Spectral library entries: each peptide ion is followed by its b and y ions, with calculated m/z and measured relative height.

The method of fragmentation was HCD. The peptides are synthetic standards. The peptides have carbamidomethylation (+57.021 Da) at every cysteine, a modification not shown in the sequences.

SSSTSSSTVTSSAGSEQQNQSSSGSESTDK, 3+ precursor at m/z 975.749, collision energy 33
147.113	18	y1
175.071	13	b2
262.140	19	y2
363.187	25	y3
450.219	45	y4
579.262	16	y5
666.294	19	y6
723.316	40	y7
806.340	10	y15^2
810.348	50	y8
897.380	65	y9
925.411	13	b10
984.412	100	y10
1112.470	25	y11
1226.513	50	y12
1354.572	16	y13

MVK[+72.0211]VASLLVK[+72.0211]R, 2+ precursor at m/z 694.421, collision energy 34
175.119	40	y1
231.116	6	b2
375.235	7	y2
431.232	52	b3
474.303	7	y3
530.301	7	b4
587.388	14	y4
700.472	10	y5
787.504	34	y6
858.541	100	y7
957.609	75	y8
1157.725	35	y9
1256.794	3	y10

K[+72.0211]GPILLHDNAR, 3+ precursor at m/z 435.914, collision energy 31
175.119	100	y1
238.117	1	y4^2
246.156	2	y2
258.145	34	b2
306.646	21	y5^2
355.198	4	b3
360.199	14	y3
363.188	10	y6^2
416.258	3	b7^2
419.730	17	y7^2
468.282	8	b4
473.771	1	b8^2
475.226	25	y4
476.272	6	y8^2
524.799	30	y9^2
553.309	27	y10^2
581.366	5	b5
612.285	51	y5
694.450	1	b6
725.369	29	y6
838.453	27	y7
951.537	3	y8

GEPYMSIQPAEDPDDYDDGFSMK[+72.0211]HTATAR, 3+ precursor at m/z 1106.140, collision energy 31
175.119	26	y1
187.071	11	b2
246.156	5	y2
284.124	16	b3
347.204	10	y3
418.241	15	y4
447.187	13	b4
494.256	2	y8^2
519.289	23	y5
537.772	2	y9^2
578.228	18	b5
611.306	1	y10^2
639.817	8	y11^2
656.347	22	y6
665.260	27	b6
697.330	8	y12^2
754.844	3	y13^2
778.344	12	b7
836.375	12	y14^2
856.464	16	y7
893.889	9	y15^2
906.403	9	b8
987.504	14	y8
999.929	59	y17^2
1003.455	2	b9
1057.442	19	y18^2
1074.536	23	y9
1121.963	4	y19^2
1157.482	10	y20^2
1206.008	100	y21^2
1221.604	5	y10
1270.037	6	y22^2
1278.626	18	y11
1326.580	15	y23^2
1370.096	14	y24^2
1393.653	15	y12
1435.616	1	y25^2
1530.642	2	b14
1565.674	5	y27^2
1671.743	10	y14
1786.770	2	y15
1998.850	6	y17

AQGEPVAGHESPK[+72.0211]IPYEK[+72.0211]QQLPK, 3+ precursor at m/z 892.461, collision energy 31
147.113	9	y1
200.103	76	b2
244.166	54	y2
257.124	34	b3
357.250	11	y3
386.167	24	b4
407.245	1	y6^2
471.766	1	y7^2
483.220	3	b5
485.308	6	y4
532.244	3	b11^2
553.298	2	y8^2
580.770	1	b12^2
582.288	2	b6
601.824	71	y9^2
613.367	8	y5
653.325	1	b7
658.366	3	y10^2
680.828	14	b13^2
710.347	1	b8
737.370	5	b14^2
785.897	1	b15^2
806.951	3	y12^2
813.483	11	y6
847.406	11	b9
850.467	1	y13^2
867.428	1	b16^2
931.950	1	b17^2
942.525	15	y7
976.448	18	b10
983.518	2	y15^2
1012.028	3	y16^2
1047.547	4	y17^2
1063.480	7	b11
1097.081	1	y18^2
1105.589	9	y8
1145.608	34	y19^2
1160.066	2	b20^2
1160.533	4	b12
1202.642	100	y9
1216.608	3	b21^2
1238.640	16	y21^2
1302.669	1	y22^2
1315.726	5	y10
1360.649	12	b13
1473.733	17	b14
1612.895	6	y12
1699.927	2	y13

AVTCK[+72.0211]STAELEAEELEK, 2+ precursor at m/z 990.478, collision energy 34
147.113	26	y1
171.113	29	b2
272.160	26	b3
276.155	16	y2
389.239	22	y3
518.282	29	y4
647.325	19	y5
718.362	39	y6
847.404	28	y7
954.959	10	y16^2
960.488	38	y8
1089.531	36	y9
1160.568	58	y10
1261.616	53	y11
1348.648	100	y12
1548.764	30	y13

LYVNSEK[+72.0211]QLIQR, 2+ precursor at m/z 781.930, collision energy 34
175.119	53	y1
277.155	73	b2
303.178	27	y2
376.223	4	b3
416.262	23	y3
429.264	1	y6^2
529.346	20	y4
577.298	1	b5
657.404	26	y5
857.520	38	y6
986.563	29	y7
1073.595	57	y8
1187.638	100	y9
1286.706	56	y10
1449.770	4	y11

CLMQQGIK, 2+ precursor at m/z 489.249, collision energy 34
147.113	70	y1
260.197	5	y2
274.122	24	b2
317.218	17	y3
405.162	9	b3
445.277	15	y4
573.336	18	y5
704.376	100	y6
817.460	19	y7

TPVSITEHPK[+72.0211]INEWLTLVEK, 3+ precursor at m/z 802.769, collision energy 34
147.113	70	y1
199.108	100	b2
276.155	69	y2
298.176	80	b3
375.224	41	y3
385.208	17	b4
488.308	21	y4
589.356	37	y5
702.440	30	y6
771.432	51	y12^2
839.962	29	y13^2
865.441	26	b8
1011.549	13	y16^2
1055.065	50	y17^2
1104.599	34	y18^2
1131.604	37	y9
1244.688	18	y10
1541.857	43	y12

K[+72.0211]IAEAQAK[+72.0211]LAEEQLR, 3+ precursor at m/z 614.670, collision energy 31
175.119	100	y1
288.203	21	y2
293.166	7	b5^2
314.207	63	b2
357.195	10	b6^2
385.245	6	b3
416.262	19	y3
429.738	1	y7^2
492.772	16	b8^2
514.287	2	b4
529.796	2	y8^2
545.304	16	y4
549.314	7	b9^2
565.314	17	y9^2
585.324	10	b5
674.347	33	y5
713.383	23	b6
745.384	79	y6
784.420	32	b7
858.468	39	y7
984.536	9	b8
1058.584	10	y8

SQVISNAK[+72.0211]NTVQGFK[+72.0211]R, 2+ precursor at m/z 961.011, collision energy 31
175.119	14	y1
216.098	100	b2
315.166	84	b3
375.235	14	y2
428.250	10	b4
515.282	4	b5
522.303	4	y3
579.325	31	y4
629.325	1	b6
700.362	9	b7
707.383	25	y5
803.931	1	y13^2
806.452	10	y6
900.479	2	b8
907.500	13	y7
917.495	2	y15^2
1014.521	1	b9
1021.543	29	y8
1221.659	18	y9
1292.696	9	y10
1342.696	1	b12
1406.739	11	y11
1493.771	27	y12
1606.855	10	y13
1705.923	3	y14

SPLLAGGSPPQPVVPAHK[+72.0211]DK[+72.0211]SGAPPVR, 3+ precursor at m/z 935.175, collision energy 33
175.119	9	y1
185.092	13	b2
298.176	45	b3
411.260	18	b4
468.293	18	y4
482.297	12	b5
539.319	4	b6
539.330	4	y5
596.340	6	b7
596.352	6	y6
668.354	6	y11^2
683.372	9	b8
683.383	9	y7
752.399	21	y13^2
801.934	4	y14^2
883.500	15	y8
899.994	24	y16^2
964.023	2	y17^2
998.527	10	y9
1005.536	5	b11
1012.550	11	y18^2
1061.071	100	b20^2
1061.076	100	y19^2
1104.587	4	b21^2
1104.592	4	y20^2
1133.097	5	b22^2
1133.103	5	y21^2
1161.614	23	y22^2
1197.132	22	y23^2
1198.643	12	y10
1253.674	5	y24^2
1310.216	2	y25^2
1335.702	7	y11
1406.739	3	y12
1503.791	70	y13
1602.860	12	y14
1701.928	2	y15
1798.981	21	y16